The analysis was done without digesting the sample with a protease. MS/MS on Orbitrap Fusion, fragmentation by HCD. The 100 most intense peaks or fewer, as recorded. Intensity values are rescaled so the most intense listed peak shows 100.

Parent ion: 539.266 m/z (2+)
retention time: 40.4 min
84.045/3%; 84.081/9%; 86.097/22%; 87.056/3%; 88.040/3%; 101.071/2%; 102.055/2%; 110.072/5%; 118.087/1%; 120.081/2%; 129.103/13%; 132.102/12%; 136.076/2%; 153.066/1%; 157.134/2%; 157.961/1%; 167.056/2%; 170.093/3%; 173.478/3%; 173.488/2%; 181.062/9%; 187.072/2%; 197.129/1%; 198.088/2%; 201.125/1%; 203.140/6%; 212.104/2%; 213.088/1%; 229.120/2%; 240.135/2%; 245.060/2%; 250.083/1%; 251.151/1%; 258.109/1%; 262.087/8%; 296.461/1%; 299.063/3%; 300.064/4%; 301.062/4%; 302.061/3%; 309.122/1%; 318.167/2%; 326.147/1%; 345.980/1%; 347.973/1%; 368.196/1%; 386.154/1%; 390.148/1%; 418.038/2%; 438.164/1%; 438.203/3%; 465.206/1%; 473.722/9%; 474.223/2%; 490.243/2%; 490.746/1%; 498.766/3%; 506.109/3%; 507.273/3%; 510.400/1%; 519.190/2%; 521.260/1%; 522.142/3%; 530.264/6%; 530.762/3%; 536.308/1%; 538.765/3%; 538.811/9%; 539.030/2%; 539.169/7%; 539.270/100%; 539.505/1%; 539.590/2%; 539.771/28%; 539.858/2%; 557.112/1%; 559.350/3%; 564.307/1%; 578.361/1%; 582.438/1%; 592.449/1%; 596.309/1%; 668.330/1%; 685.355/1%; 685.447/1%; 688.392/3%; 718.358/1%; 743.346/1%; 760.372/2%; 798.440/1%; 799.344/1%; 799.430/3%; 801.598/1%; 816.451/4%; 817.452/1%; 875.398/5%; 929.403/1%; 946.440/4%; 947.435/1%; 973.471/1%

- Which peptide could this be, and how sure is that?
  1. NM[Oxidation]QEKLDAL	near certain, 99%

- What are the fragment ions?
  [(132.102, "y1 +L"), (203.140, "y2 +A"), (318.167, "y3 +D"), (559.350, "y5 +KL"), (688.392, "y6 +E"), (816.451, "y7 +Q"), (262.087, "b2 +NM[Oxidation]"), (390.148, "b3 +Q"), (519.190, "b4 +E"), (760.372, "b6 +KL"), (875.398, "b7 +D"), (438.203, "b7++"), (946.440, "b8 +A"), (473.722, "b8++"), (798.440, "y7-H2O"), (799.430, "y7-NH3"), (198.088, "b2-CH4SO"), (245.060, "b2-NH3"), (326.147, "b3-CH4SO"), (743.346, "b6-NH3"), (929.403, "b8-NH3"), (465.206, "b8-NH3++"), (87.056, "a1"), (507.273, "parent-CH4SO++"), (530.264, "parent-H2O++"), (539.270, "parent++"), (187.072, "DA internal"), (201.125, "LD-CO internal"), (229.120, "LD internal"), (258.109, "QE internal"), (84.045, "imm(E-H2O)"), (84.081, "imm(K-NH3)"), (86.097, "imm(L/I)"), (88.040, "imm(D)"), (101.071, "imm(Q)"), (102.055, "imm(E)"), (474.223, "b8++ isotope"), (530.762, "parent-H2O++ isotope"), (539.771, "parent++ isotope"), (817.452, "y7 isotope"), (947.435, "b8 isotope")]

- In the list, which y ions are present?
  y1, y2, y3, y5, y6 and y7.

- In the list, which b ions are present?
  b2, b3, b4, b6, b7 and b8.

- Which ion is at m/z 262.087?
  The m/z 262.087 peak is b2, meaning the first 2 residues (NM), charge 1+.

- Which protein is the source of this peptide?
  Golgin subfamily B member 1 (GOLGB1, Q14789), residues 2140 to 2148.